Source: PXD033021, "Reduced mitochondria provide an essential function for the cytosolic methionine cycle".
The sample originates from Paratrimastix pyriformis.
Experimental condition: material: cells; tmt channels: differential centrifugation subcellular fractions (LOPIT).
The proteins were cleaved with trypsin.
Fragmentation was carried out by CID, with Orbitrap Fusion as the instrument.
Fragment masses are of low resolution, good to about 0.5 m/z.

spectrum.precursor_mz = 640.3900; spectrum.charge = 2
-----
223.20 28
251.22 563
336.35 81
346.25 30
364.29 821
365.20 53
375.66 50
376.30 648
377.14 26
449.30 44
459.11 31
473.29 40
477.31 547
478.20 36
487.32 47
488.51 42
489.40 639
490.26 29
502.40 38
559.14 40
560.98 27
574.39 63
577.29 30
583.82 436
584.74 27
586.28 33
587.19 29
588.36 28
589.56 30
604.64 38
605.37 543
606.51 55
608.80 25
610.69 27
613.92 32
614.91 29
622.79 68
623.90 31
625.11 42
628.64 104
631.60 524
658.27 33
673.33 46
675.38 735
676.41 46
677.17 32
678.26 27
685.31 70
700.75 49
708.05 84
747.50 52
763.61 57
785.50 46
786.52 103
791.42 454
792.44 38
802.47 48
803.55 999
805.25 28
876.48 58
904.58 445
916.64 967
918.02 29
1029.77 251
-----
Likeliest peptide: [Acetyl]-AHIIQWLK[TMT6plex]
Confidence: 0.99
Mods: acetylation on the N-terminus and a TMT 6/10/11-plex tag on K8 | Elemental formula: C59[13C]4H99N14[15N]O13 | Monoisotopic mass: 1278.7651 Da | Error: +0.2 ppm | Matched intensity: 85% | From protein: RRM domain-containing protein (PAPYR_166, A0ABQ8V1I8) | Residues: 2-9 | Protein's organism: Paratrimastix pyriformis | Measured neutral mass: 1278.765 Da | Order not fixed by the main ion series: none
Matched peaks: 376.30 is y1 +K[TMT6plex], 489.40 is y2 +L, 675.38 is y3 +W, 803.55 is y4 +Q, 916.64 is y5 +I, 1029.77 is y6 +I, 583.82 is y7++ +H, 251.22 is b2 +[Acetyl]-AH, 364.29 is b3 +I, 477.31 is b4 +I, 605.37 is b5 +Q, 791.42 is b6 +W, 904.58 is b7 +L, 785.50 is y4-H2O, 786.52 is y4-NH3, 346.25 is b3-H2O, 223.20 is a2, 336.35 is a3, 449.30 is a4, 631.60 is precursor-H2O++, 365.20 is b3 isotope, 377.14 is y1 isotope, 478.20 is b4 isotope, 490.26 is y2 isotope, 606.51 is b5 isotope, 676.41 is y3 isotope, 792.44 is b6 isotope